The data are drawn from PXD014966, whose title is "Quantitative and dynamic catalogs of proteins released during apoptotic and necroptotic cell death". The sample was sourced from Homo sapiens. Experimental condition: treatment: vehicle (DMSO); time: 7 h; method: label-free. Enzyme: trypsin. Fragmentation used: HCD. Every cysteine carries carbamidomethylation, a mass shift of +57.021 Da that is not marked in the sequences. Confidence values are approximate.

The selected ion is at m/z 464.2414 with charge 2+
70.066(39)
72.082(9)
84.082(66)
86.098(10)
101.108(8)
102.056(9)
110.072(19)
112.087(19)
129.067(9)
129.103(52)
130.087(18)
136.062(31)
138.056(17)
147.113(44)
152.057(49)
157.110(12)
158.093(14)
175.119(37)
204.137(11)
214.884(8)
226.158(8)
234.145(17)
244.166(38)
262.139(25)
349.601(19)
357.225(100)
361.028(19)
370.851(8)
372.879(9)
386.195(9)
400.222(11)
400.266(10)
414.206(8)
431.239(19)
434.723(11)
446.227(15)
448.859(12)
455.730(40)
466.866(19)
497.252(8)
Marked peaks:
455.730	prec-NH3++
70.066	imm. P
175.119	y1
112.087	imm. R-NH3
431.239	y4
158.093	y1-NH3
157.110	y1-H2O
386.195	y7++
497.252	b4
414.206	y4-NH3
Ranking:
1. RPQDGQAR - strong
Modifications: none
Molecular formula: C36H62N16O13
Theoretical neutral mass: 926.4682 Da
Precursor error: +0.0 ppm
Share of listed intensity explained: 23%
Residues whose order the peaks leave open: P2-D4, G5-A7